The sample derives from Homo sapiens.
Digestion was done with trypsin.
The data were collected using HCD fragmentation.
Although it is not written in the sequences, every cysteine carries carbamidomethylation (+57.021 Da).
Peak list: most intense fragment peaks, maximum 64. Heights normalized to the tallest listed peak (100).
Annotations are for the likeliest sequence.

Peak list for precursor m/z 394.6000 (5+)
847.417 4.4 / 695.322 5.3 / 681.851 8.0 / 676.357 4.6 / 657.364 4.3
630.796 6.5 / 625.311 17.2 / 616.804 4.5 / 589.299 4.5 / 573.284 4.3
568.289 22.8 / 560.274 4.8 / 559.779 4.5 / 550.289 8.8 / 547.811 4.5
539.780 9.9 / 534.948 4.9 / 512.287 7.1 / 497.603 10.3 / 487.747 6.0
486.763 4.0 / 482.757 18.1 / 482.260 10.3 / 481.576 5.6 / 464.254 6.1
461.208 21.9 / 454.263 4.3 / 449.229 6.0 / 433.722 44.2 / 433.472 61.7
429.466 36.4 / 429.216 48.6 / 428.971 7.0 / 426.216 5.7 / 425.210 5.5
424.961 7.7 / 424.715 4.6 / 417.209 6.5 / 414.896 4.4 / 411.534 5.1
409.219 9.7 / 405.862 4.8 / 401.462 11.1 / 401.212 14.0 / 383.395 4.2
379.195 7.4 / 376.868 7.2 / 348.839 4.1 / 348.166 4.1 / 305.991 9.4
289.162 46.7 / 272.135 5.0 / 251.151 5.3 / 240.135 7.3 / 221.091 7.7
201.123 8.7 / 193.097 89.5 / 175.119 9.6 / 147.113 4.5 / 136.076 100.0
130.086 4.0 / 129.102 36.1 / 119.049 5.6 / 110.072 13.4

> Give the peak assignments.
m/z 175.119: y1
m/z 289.162: y2
m/z 461.208: y4
m/z 695.322: y6
m/z 348.166: y6²⁺
m/z 426.216: y7²⁺
m/z 482.757: y8²⁺
m/z 539.780: y9²⁺
m/z 568.289: y10²⁺
m/z 379.195: y10³⁺
m/z 625.311: y11²⁺
m/z 417.209: y11³⁺
m/z 681.851: y12²⁺
m/z 497.603: y13³⁺
m/z 221.091: b2
m/z 559.779: b10²⁺
m/z 272.135: y2-NH3
m/z 616.804: y11-NH3²⁺
m/z 193.097: a2
m/z 110.072: immonium H
m/z 136.076: immonium Y

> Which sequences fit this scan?
GYEEKLNGNLRPHGDNR (prob. 99%)

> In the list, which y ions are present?
y1, y2, y4, y6, y7, y8, y9, y10, y11, y12 and y13.

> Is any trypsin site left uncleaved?
Uncut after K5; total 1.